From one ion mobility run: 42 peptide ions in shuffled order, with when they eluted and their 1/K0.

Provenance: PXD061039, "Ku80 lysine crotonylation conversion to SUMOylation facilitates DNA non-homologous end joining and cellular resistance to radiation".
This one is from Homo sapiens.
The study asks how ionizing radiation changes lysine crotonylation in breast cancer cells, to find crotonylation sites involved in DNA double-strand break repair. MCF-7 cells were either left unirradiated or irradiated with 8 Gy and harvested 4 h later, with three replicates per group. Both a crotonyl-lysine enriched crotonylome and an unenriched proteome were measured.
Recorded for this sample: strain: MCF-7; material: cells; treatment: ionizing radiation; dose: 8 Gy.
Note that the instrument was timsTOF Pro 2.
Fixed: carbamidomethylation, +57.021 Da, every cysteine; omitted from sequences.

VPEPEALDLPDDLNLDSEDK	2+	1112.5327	66.2	1.232
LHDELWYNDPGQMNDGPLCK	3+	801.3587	45.2	0.941
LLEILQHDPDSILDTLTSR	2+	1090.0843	78.4	1.258
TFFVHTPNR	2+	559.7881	14.9	0.904
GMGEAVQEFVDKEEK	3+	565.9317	38.5	0.830
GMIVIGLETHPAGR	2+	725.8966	34.8	1.050
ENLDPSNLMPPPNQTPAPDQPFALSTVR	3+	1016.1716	69.4	1.035
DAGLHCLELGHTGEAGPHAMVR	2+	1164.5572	26.2	1.244
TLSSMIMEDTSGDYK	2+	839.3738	44.0	1.085
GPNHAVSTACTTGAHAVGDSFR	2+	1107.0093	13.3	1.222
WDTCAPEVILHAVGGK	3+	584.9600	58.3	0.863
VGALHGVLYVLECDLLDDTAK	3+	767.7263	81.5	0.916
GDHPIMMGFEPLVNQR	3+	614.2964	50.3	0.814
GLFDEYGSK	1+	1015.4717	28.3	1.168
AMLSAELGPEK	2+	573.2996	25.8	0.886
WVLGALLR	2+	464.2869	61.6	0.835
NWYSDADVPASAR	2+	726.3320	28.8	0.987
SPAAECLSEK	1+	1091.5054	6.6	1.045
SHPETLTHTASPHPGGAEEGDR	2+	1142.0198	5.7	1.217
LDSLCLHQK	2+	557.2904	9.4	0.915
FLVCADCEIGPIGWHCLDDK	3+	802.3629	63.6	0.969
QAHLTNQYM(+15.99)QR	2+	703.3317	3.9	0.972
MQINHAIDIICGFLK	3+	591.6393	76.7	0.863
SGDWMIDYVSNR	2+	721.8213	49.6	0.987
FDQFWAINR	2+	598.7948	48.0	0.917
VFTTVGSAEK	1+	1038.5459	10.2	1.081
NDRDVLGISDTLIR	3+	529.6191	46.8	0.799
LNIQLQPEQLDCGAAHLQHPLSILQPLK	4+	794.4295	69.6	0.975
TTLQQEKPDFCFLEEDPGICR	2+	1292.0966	53.9	1.317
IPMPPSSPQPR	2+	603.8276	20.2	0.902
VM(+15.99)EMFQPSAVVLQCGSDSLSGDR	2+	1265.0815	58.9	1.302
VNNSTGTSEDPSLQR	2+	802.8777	7.8	1.036
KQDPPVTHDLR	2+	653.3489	5.3	0.950
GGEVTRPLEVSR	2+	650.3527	9.6	0.960
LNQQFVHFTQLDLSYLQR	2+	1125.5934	65.9	1.271
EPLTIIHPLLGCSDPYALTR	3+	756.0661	65.6	0.956
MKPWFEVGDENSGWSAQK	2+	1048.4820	45.9	1.196
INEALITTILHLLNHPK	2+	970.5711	80.6	1.306
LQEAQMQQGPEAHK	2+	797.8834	6.4	1.039
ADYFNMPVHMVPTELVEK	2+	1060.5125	64.8	1.224
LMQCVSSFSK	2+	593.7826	20.7	0.920
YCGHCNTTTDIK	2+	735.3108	3.7	0.998